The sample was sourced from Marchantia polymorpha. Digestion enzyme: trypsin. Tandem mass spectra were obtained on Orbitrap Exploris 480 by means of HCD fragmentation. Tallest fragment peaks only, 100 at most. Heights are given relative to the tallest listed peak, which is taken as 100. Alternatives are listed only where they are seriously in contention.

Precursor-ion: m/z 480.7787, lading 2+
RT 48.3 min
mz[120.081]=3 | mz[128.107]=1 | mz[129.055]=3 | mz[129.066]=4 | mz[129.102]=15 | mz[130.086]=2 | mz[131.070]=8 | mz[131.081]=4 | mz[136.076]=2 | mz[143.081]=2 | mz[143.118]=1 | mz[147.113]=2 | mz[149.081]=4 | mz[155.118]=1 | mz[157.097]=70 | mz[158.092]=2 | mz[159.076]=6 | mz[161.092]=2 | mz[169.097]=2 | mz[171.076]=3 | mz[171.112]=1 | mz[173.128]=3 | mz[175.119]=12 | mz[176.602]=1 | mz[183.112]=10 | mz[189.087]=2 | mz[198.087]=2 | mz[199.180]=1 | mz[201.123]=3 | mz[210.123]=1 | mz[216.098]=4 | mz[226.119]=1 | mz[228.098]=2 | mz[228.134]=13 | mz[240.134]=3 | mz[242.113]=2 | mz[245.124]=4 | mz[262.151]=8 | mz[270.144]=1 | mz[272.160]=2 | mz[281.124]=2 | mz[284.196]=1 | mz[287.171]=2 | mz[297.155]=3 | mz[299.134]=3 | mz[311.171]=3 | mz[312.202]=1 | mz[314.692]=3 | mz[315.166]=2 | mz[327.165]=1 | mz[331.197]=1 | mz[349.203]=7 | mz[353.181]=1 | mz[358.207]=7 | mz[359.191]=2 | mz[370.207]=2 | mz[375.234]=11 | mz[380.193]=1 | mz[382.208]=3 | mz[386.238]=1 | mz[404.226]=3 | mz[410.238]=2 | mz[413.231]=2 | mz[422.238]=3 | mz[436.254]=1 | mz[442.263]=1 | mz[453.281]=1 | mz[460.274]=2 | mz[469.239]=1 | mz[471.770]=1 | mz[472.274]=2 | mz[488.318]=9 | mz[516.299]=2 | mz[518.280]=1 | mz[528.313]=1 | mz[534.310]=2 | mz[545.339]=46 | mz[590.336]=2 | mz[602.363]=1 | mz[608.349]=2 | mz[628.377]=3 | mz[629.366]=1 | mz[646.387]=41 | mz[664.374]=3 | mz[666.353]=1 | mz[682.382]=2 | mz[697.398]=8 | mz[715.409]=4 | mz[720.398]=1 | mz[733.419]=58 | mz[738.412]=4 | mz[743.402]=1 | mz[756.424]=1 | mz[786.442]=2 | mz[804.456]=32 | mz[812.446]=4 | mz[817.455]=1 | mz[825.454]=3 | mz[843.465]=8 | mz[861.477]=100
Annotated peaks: 175.119 y1, 262.151 y2, 375.234 y3, 488.318 y4, 545.339 y5, 646.387 y6, 733.419 y7, 804.456 y8, 861.477 y9, 157.097 b2, 228.134 b3, 315.166 b4, 158.092 y1-NH3, 245.124 y2-NH3, 358.207 y3-NH3, 528.313 y5-NH3, 628.377 y6-H2O, 629.366 y6-NH3, 314.692 y6-H2O++, 715.409 y7-H2O, 843.465 y9-H2O, 422.238 y9-H2O++, 210.123 b3-H2O, 297.155 b4-H2O, 129.102 a2, 287.171 a4, 471.770 precursor-H2O++, 129.066 internal GA, 131.081 internal AS-CO, 143.118 internal GL-CO, 159.076 internal AS, 161.092 internal ST-CO, 171.076 internal ST-H2O, 171.112 internal GL, 173.128 internal LS-CO, 183.112 internal LS-H2O, 189.087 internal ST, 198.087 internal GAS-H2O, 201.123 internal LS, 216.098 internal GAS, 272.160 internal TGL, 284.196 internal GLL, 359.191 internal STGL
Peptide: VGASTGLLSR
Conf.: 0.90
Bonds covered: 9 of 9
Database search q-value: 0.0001